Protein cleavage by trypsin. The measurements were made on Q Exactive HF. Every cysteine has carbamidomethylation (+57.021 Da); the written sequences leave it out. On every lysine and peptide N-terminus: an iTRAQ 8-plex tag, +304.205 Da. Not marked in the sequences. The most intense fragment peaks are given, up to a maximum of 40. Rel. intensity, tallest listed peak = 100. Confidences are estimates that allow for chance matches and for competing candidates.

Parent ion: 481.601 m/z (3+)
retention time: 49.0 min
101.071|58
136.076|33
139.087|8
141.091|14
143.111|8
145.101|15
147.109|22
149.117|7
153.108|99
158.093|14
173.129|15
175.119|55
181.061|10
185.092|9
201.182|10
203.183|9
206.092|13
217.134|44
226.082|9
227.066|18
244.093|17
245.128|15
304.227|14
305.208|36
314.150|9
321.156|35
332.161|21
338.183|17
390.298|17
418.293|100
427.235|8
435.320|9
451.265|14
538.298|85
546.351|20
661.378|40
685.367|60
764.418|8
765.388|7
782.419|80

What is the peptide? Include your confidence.
LQDPFSLYR - confident

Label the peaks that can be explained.
418.293 b1, 538.298 y4, 782.419 y6, 685.367 y5, 101.071 immonium Q, 175.119 y1, 217.134 int PF-CO, 661.378 b3, 321.156 y2-NH3, 136.076 immonium Y, 332.161 int PFS, 546.351 b2, 244.093 int QD, 390.298 a1, 338.183 y2, 245.128 int PF, 158.093 y1-NH3, 451.265 y3, 314.150 int PFS-H2O, 764.418 y6-H2O, 765.388 y6-NH3

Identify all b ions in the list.
b1, b2 and b3.

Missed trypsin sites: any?
Zero missed sites.

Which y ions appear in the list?
y1, y2, y3, y4, y5 and y6.